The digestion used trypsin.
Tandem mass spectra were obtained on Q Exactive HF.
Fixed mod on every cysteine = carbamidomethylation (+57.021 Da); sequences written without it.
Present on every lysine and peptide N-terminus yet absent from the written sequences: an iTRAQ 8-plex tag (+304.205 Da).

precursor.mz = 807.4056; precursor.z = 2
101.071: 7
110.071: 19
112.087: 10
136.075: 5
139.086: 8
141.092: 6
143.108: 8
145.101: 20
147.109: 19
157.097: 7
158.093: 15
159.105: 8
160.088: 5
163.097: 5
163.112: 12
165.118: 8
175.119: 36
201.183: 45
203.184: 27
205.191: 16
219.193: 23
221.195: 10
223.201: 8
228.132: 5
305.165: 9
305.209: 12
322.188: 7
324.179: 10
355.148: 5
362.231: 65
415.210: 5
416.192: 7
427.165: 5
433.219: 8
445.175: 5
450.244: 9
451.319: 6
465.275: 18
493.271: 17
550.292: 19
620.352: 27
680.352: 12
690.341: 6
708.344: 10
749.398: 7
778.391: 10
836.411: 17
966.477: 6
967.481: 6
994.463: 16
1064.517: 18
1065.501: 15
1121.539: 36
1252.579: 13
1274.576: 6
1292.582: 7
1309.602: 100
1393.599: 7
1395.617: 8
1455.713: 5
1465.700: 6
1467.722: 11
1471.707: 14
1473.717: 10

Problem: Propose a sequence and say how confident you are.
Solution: GMGPMSEAVQFR, 0.99

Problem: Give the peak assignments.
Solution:
y1	175.119
y2	322.188
y3	450.244
y5	620.352
y6	749.398
y7	836.411
y8	967.481
y9	1064.517
y10	1121.539
y11	1252.579
b1	362.231
b2	493.271
b3	550.292
b5	778.391
b7	994.463
b8	1065.501
y1-NH3	158.093
y2-NH3	305.165
y3-NH3	433.219
a2	465.275
internal-VQ	228.132
internal-PMSE	445.175
immonium Q	101.071
immonium R-NH3	112.087

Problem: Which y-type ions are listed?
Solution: y1, y2, y3, y5, y6, y7, y8, y9, y10 and y11.

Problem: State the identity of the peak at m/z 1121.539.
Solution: The ion observed at m/z 1121.539 is y10. It represents the last 10 residues (GPMSEAVQFR), charge 1+.

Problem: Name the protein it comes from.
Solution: Neogenin (NEO1, A0A452E5K3), residues 1061 to 1072 (other genes whose proteins hold it: 4).

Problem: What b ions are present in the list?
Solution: b1, b2, b3, b5, b7 and b8.